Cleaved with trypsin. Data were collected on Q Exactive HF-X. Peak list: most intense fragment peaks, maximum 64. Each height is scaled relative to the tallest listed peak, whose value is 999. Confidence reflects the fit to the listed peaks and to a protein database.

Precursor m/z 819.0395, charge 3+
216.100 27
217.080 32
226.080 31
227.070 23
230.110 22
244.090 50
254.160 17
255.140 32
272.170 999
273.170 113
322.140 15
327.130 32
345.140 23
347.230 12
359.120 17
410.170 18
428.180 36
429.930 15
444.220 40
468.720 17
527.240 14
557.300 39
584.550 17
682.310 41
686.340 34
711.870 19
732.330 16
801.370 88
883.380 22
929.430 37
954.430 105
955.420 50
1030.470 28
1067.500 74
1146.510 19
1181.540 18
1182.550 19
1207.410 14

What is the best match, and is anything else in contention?
#1 DTQTVHSNALNEDTQDELGDPR (prob. 0.99)

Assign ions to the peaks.
272.170 y2, 444.220 y4, 557.300 y5, 686.340 y6, 801.370 y7, 929.430 y8, 1030.470 y9, 217.080 b2, 345.140 b3, 682.310 b6, 883.380 b8, 954.430 b9, 1067.500 b10, 1181.540 b11, 254.160 y2-H2O, 255.140 y2-NH3, 327.130 b3-H2O, 428.180 b4-H2O, 527.240 b5-H2O, 226.080 internal-NE-H2O, 230.110 internal-TQ, 244.090 internal-NE, 359.120 internal-NED, 1182.550 b11 13C

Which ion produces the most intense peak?
m/z 272.170 is identified as y2, representing the last 2 residues (PR), charge 1+.

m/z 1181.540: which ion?
At m/z 1181.540 the ion is b11, which denotes the first 11 residues (DTQTVHSNALN), charge 1+.